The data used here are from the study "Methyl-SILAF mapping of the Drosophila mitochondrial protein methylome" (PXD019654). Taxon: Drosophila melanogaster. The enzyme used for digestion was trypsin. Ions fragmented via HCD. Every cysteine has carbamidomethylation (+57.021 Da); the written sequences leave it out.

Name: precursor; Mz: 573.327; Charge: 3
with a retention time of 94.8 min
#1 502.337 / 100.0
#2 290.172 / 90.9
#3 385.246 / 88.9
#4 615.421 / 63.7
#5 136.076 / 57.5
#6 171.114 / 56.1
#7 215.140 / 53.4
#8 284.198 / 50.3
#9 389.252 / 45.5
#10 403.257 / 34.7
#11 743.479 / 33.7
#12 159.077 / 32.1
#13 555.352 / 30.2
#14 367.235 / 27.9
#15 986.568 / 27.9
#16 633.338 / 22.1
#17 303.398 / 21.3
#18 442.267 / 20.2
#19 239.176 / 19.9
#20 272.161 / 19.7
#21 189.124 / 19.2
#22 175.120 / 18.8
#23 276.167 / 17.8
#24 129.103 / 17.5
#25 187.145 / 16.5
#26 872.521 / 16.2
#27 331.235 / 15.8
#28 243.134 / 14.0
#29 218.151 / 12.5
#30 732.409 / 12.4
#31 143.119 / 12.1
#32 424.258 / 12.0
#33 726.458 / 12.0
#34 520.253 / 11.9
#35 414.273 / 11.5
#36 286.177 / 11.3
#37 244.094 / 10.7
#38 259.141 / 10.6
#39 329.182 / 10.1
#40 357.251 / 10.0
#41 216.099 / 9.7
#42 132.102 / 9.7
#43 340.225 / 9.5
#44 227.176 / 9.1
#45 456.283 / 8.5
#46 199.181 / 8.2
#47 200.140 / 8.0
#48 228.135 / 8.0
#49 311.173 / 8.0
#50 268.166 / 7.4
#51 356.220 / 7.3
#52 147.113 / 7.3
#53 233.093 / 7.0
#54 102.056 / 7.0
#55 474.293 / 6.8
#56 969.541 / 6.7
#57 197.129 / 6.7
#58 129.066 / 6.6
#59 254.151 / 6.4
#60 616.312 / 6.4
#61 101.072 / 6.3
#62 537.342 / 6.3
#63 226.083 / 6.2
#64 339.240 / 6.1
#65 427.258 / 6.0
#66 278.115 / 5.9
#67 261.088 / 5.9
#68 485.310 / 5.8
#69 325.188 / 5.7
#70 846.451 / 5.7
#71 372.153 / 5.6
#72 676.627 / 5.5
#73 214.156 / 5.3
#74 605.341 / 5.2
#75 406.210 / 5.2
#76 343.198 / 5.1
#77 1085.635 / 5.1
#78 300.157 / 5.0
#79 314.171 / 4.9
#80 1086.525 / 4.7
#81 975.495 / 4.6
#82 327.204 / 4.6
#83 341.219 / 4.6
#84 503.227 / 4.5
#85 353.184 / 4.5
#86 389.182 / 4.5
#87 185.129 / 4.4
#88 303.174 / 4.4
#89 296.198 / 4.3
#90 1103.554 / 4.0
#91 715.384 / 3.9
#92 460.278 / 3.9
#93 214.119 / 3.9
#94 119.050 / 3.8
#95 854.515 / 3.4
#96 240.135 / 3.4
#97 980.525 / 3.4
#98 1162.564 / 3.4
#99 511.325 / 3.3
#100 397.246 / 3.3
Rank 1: YNKNIVNEQILLTR (0.99)
Modified residues: none
Molecular formula: C76H128N22O23
Theoretical neutral mass: 1716.9523 Da
Matched intensity: 37%
Backbone bonds with an ion: 12 of 13
Interpreted peaks: 502.337 y4, 615.421 y5, 136.076 immonium Y, 389.252 y3, 743.479 y6, 986.568 y8, 633.338 b5, 175.120 y1, 276.167 y2, 872.521 y7, 732.409 b6, 726.458 y6-NH3, 520.253 b4, 259.141 y2-NH3, 102.056 immonium E, 969.541 y8-NH3, 616.312 b5-NH3, 101.072 immonium Q, 278.115 b2, 261.088 b2-NH3, 485.310 y4-NH3, 846.451 b7, 372.153 internal-NEQ, 605.341 a5, 406.210 b3, 1085.635 y9, 1086.525 b9-NH3, 975.495 b8, 327.204 internal-NIV, 503.227 b4-NH3, 389.182 b3-NH3, 1103.554 b9, 715.384 b6-NH3, 854.515 y7-H2O